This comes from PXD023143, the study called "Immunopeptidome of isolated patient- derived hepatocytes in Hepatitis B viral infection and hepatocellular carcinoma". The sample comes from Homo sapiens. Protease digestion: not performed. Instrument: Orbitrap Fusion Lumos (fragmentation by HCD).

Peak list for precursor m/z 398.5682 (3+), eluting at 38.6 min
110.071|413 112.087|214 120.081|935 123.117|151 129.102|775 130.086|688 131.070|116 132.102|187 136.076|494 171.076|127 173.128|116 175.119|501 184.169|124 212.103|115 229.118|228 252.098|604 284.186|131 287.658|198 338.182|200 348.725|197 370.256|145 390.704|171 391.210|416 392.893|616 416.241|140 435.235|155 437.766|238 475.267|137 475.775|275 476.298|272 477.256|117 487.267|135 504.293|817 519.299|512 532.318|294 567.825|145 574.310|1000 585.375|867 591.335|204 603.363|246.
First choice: RYALVPRYR - 0.99
Modified residues: none | Monoisotopic mass: 1192.6829 Da | Precursor mass error: -0.1 ppm | Matched intensity: 46% | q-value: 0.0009 | Source protein: Malonyl-CoA decarboxylase, mitochondrial (MLYCD, O95822) | Organism: Homo sapiens | Order not shown by the fragments: P6-R7
Fragment ions: 175.119 [y1], 338.182 [y2], 591.335 [y4], 437.766 [y7++], 519.299 [y8++], 391.210 [b3], 504.293 [b4], 603.363 [b5], 477.256 [y3-NH3], 574.310 [y4-NH3], 287.658 [y4-NH3++], 487.267 [b4-NH3], 476.298 [a4], 392.893 [precursor-NH3+++], 112.087 [immonium R-NH3], 136.076 [immonium Y]